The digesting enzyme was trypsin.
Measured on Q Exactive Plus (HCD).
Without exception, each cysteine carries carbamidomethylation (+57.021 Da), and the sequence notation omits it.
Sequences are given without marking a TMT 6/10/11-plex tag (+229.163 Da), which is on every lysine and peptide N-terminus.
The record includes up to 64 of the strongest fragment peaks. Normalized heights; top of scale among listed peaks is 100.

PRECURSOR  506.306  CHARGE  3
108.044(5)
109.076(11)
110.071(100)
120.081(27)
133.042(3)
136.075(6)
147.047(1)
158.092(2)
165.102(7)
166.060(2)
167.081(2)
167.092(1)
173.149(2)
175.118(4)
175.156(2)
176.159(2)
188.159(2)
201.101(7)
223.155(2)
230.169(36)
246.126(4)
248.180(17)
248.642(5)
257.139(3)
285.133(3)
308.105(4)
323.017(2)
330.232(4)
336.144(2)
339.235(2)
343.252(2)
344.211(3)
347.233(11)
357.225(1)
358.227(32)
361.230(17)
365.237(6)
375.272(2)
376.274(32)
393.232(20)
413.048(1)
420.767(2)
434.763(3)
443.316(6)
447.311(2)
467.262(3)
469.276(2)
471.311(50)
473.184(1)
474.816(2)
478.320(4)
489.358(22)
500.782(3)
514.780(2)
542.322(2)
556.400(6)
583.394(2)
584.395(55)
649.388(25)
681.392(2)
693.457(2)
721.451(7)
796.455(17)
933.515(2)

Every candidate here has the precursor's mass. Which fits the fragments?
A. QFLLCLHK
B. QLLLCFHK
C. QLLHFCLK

Answer: C, QLLHFCLK. Matched b and y fragment ions: 2 for A, 6 for B and 13 for C.

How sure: secure, 99%
Fragment ions: 110.071 = H immonium; 120.081 = F immonium; 133.042 = C(cam) immonium; 230.169 = cleaved tag; 257.139 = int. HF-CO; 285.133 = int. HF; 308.105 = int. FC; 330.232 = a1+; 358.227 = b1+; 361.230 = b4++; 376.274 = y1+; 434.763 = b5++; 443.316 = a2+; 467.262 = y5++; 471.311 = b2+; 489.358 = y2+; 514.780 = b6++; 556.400 = a3+; 584.395 = b3+; 649.388 = y3+; 693.457 = a4+; 721.451 = b4+; 796.455 = y4+; 933.515 = y5+